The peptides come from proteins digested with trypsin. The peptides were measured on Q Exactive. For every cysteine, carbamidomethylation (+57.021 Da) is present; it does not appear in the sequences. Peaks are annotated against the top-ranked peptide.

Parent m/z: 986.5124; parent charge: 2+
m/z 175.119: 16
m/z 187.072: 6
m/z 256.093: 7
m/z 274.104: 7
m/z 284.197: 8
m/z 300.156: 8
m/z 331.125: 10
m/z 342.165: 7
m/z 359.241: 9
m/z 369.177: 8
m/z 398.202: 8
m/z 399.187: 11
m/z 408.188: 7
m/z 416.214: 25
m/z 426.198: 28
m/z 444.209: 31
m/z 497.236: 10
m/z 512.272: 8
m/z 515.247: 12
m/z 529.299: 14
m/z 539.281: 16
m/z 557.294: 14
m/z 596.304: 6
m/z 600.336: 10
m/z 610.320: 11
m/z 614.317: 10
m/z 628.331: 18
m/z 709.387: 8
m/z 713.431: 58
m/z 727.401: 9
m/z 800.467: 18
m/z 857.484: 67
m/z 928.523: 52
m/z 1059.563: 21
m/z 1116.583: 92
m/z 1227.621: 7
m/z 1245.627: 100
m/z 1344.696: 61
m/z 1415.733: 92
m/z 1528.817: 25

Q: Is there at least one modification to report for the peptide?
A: No reportable modification.

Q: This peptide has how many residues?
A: 21 residues long.

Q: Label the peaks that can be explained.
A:
1245.627  y13
1116.583  y12
1415.733  y15
857.484  y9
1344.696  y14
713.431  y7
928.523  y10
444.209  b5
426.198  b5-H2O
416.214  a5
1528.817  y16
1059.563  y11
800.467  y8
628.331  b7
539.281  b6-H2O
175.119  y1
529.299  a6
557.294  b6
610.320  b7-H2O
331.125  b4
600.336  a7
614.317  y13-H2O^2
727.401  b8
359.241  y3
300.156  internal-EGL
284.197  internal-GLI
709.387  b8-H2O
256.093  b3-H2O
274.104  b3
1227.621  y13-H2O
187.072  internal-EG

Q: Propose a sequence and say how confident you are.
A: GSEGLIAVEGMAGSPGSLALR
Match probability: 99%

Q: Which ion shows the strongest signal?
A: The peak at m/z 1245.627 belongs to y13, i.e. the last 13 residues (EGMAGSPGSLALR), charge 1+.